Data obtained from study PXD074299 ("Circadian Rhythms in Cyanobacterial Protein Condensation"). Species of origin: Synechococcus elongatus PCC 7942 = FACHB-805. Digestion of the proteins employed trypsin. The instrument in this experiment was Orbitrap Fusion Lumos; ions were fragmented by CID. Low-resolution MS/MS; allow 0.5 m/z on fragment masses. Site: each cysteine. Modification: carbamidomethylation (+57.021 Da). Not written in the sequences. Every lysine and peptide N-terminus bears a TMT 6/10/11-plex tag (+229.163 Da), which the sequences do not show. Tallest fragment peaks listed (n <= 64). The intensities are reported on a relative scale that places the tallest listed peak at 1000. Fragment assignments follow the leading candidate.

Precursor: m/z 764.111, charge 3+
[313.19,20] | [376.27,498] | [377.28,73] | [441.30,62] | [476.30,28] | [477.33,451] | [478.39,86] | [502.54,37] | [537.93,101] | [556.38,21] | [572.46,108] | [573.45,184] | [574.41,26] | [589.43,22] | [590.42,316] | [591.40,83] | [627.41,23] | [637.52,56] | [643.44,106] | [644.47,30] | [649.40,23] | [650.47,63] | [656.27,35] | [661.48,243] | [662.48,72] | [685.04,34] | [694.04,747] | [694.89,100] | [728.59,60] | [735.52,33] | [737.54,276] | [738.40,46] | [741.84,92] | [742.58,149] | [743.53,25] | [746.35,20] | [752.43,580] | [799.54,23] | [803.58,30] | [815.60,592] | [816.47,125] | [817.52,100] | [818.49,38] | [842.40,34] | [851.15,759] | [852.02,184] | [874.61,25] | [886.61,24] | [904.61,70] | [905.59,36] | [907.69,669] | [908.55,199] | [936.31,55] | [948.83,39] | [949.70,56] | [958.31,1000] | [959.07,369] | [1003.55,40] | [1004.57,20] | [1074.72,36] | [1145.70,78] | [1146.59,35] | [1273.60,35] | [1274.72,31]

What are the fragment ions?
376.27 -> y1 +K | 477.33 -> y2 +T | 590.42 -> y3 +L | 661.48 -> y4 +A | 817.52 -> y6 +GV | 904.61 -> y7 +S | 656.27 -> b4 | 803.58 -> b5 +F | 874.61 -> b6 +A | 1003.55 -> b7 +E | 1074.72 -> b8 +A | 537.93 -> b8^2 | 1273.60 -> b10 +AQ | 637.52 -> b10^2 | 694.04 -> b11^2 +L | 737.54 -> b12^2 +S | 815.60 -> b14^2 +GV | 851.15 -> b15^2 +A | 907.69 -> b16^2 +L | 958.31 -> b17^2 +T | 572.46 -> y3-H2O | 643.44 -> y4-H2O | 742.58 -> y5-H2O | 799.54 -> y6-H2O | 886.61 -> y7-H2O | 573.45 -> b9^2 or y9^2 | 377.28 -> y1 isotope | 478.39 -> y2 isotope | 591.40 -> y3 isotope | 662.48 -> y4 isotope | 818.49 -> y6 isotope | 905.59 -> y7 isotope | 1004.57 -> b7 isotope | 1274.72 -> b10 isotope

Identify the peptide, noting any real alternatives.
1. QAQVFAEAAQLSGVALTK | 0.99

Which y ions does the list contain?
y1, y2, y3, y4, y6 and y7.